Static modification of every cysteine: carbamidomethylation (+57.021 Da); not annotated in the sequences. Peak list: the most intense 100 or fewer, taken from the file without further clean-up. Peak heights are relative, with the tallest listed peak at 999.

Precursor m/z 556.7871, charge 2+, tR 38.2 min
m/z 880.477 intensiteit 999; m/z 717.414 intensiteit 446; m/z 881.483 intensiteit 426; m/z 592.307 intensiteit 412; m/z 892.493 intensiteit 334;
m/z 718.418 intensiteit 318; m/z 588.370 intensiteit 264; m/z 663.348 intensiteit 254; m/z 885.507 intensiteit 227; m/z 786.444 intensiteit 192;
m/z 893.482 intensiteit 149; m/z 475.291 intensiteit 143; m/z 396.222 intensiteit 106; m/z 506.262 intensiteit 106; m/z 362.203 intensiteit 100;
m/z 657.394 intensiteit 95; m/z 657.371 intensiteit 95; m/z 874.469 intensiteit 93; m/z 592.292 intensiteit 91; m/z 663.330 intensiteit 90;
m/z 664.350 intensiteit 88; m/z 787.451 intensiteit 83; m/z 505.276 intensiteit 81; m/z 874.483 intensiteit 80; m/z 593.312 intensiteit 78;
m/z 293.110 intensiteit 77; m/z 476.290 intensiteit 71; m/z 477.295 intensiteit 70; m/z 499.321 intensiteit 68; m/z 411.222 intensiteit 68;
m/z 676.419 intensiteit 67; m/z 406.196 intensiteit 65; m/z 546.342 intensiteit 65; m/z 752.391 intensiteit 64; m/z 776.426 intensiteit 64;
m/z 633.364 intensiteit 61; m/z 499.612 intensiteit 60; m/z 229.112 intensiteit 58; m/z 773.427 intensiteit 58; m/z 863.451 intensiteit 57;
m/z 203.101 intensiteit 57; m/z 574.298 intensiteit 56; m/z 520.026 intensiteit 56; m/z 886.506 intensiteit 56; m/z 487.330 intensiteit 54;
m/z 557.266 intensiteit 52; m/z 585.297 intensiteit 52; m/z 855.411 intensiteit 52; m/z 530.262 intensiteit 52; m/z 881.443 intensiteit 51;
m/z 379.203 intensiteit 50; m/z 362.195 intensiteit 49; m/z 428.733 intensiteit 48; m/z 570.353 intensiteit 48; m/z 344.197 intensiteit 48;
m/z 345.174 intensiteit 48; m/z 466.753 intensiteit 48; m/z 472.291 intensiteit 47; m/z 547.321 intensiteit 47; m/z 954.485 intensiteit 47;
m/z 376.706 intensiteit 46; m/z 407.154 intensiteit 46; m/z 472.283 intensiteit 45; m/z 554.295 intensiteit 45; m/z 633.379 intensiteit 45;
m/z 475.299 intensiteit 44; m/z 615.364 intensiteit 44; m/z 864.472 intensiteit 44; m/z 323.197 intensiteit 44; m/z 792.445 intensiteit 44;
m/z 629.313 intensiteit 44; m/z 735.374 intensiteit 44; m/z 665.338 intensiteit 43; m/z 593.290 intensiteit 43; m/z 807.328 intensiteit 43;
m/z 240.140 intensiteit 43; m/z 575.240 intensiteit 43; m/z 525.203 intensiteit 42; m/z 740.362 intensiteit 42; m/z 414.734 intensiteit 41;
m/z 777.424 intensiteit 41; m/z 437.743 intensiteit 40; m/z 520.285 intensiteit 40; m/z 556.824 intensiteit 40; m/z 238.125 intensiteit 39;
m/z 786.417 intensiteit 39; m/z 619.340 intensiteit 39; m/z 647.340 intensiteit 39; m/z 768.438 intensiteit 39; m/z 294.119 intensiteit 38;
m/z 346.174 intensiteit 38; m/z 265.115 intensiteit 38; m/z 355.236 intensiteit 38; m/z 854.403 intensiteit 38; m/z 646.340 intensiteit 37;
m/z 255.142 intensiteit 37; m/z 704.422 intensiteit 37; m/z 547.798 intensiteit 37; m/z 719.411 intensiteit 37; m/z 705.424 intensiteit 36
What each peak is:
| m/z | ion |
|---|---|
| 345.174 | y3-NH3 |
| 355.236 | int ILQ |
| 362.203 | y3 |
| 406.196 | int YEI |
| 475.291 | y4 |
| 476.290 | y4 M+1 |
| 506.262 | y8++ |
| 525.203 | b4 |
| 588.370 | y5 |
| 717.414 | y6 |
| 718.418 | y6 M+1 |
| 863.451 | y7-NH3 |
| 880.477 | y7 |
| 881.483 | y7 M+1 |
Best match: TMYEILQSK (prob. 0.99)
Modified residues: none | Molecular formula: C49H81N11O16S | Explained intensity: 35% | Cleavages seen: 6 of 8 | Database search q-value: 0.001 | Measured neutral mass: 1111.560 Da

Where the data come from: Biological source: Candidatus Lokiarchaeum ossiferum. Conditions of this sample: material: formaldehyde-crosslinked cell lysate; treatment: anti-Lokiactin antibody pull-down; extract: immunoprecipitation, on-bead digest. Cleavage enzyme: trypsin. Acquisition was done on timsTOF HT.